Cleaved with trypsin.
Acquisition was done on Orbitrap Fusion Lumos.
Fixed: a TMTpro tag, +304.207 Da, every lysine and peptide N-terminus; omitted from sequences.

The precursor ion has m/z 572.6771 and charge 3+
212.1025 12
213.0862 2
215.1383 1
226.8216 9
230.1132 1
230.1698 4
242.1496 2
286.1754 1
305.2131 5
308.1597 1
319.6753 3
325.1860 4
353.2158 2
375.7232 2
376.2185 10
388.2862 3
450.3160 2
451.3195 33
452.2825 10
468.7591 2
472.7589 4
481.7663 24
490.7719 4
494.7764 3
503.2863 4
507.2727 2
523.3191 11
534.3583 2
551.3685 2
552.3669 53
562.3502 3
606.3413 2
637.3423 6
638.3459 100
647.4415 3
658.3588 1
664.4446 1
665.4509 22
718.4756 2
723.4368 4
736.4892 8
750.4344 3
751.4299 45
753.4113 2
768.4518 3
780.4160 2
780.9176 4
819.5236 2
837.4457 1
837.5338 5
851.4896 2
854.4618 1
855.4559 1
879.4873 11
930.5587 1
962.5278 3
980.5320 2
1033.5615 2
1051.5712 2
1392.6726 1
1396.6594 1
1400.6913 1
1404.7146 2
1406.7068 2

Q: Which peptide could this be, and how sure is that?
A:
1) FADLQTALTK (prob. 0.99)

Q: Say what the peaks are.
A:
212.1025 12 internal QT-H2O
213.0862 2 ?
215.1383 1 internal LT
226.8216 9 ?
230.1132 1 internal QT
230.1698 4 ?
242.1496 2 internal LQ
286.1754 1 internal TAL
305.2131 5 intact tag
308.1597 1 ?
319.6753 3 ?
325.1860 4 ?
353.2158 2 ?
375.7232 2 ?
376.2185 10 ?
388.2862 3 ?
450.3160 2 ?
451.3195 33 y1
452.2825 10 b1
468.7591 2 ?
472.7589 4 ?
481.7663 24 ?
490.7719 4 ?
494.7764 3 ?
503.2863 4 ?
507.2727 2 ?
523.3191 11 b2
534.3583 2 y2-H2O
551.3685 2 ?
552.3669 53 y2
562.3502 3 ?
606.3413 2 ?
637.3423 6 ?
638.3459 100 b3
647.4415 3 y3-H2O
658.3588 1 ?
664.4446 1 ?
665.4509 22 y3
718.4756 2 y4-H2O
723.4368 4 a4
736.4892 8 y4
750.4344 3 ?
751.4299 45 b4
753.4113 2 ?
768.4518 3 ?
780.4160 2 ?
780.9176 4 ?
819.5236 2 y5-H2O
837.4457 1 ?
837.5338 5 y5
851.4896 2 a5
854.4618 1 ?
855.4559 1 ?
879.4873 11 b5
930.5587 1 ?
962.5278 3 b6-H2O
980.5320 2 b6
1033.5615 2 b7-H2O
1051.5712 2 b7
1392.6726 1 ?
1396.6594 1 ?
1400.6913 1 ?
1404.7146 2 ?
1406.7068 2 ?

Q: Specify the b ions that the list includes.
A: b1, b2, b3, b4, b5, b6 and b7.